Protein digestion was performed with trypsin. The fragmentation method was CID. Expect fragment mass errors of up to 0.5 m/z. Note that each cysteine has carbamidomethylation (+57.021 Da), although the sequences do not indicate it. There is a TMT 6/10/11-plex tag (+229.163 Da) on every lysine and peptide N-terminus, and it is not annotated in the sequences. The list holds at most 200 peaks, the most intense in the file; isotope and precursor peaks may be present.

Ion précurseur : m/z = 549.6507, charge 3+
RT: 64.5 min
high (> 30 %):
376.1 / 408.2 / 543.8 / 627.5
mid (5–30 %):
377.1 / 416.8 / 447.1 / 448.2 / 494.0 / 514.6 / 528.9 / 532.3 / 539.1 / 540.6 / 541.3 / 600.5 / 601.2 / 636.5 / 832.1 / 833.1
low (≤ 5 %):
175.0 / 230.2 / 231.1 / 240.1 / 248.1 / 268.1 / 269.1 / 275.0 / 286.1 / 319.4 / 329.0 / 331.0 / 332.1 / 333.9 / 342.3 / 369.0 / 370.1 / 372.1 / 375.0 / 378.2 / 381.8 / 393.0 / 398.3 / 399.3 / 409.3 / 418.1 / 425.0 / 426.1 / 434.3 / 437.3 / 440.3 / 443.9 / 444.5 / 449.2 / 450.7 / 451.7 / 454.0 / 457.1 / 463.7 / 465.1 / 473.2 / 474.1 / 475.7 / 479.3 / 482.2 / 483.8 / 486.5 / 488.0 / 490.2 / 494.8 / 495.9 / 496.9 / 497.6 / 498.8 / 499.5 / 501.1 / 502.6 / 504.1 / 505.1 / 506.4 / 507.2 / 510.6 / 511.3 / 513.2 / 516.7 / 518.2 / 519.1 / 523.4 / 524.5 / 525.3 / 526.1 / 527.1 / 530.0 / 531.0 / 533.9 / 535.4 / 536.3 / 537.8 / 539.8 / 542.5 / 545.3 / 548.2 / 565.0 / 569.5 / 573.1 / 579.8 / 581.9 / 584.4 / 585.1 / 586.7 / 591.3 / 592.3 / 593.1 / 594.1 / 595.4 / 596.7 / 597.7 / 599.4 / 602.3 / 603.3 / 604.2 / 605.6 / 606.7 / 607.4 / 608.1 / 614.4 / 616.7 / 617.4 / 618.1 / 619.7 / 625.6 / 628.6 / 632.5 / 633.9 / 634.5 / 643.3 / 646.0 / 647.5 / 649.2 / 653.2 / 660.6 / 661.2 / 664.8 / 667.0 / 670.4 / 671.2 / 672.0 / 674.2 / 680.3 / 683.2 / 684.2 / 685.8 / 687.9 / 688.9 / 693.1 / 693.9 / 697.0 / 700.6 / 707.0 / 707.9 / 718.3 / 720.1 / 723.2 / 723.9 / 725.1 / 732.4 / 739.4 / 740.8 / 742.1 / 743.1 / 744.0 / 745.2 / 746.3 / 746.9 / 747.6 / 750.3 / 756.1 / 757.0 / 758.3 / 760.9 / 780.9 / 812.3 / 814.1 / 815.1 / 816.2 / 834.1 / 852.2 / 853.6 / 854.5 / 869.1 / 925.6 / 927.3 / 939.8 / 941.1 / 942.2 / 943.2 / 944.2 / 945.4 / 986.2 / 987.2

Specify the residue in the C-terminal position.
Residue: lysine (K).

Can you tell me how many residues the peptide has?
It contains 12 residues.

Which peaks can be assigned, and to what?
m/z 376.1: y(1)
m/z 377.1: y(1) isotope
m/z 408.2: y(6)^2
m/z 447.1: y(2)
m/z 448.2: y(2) isotope
m/z 541.3: b(9)-18^2
m/z 543.8: precursor-18^3
m/z 600.5: b(10)^2
m/z 601.2: y(10)^2
m/z 627.5: b(11)-18^2
m/z 636.5: b(11)^2
m/z 832.1: b(6)
m/z 986.2: b(8)

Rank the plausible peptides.
SEVESAPGLTAK
Reliability: 0.98

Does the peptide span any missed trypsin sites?
None were missed.

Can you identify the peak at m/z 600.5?
At m/z 600.5 the ion is b(10)^2, which denotes the first 10 residues (SEVESAPGLT), charge 2+.

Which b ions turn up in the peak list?
b6, b8, b10 and b11.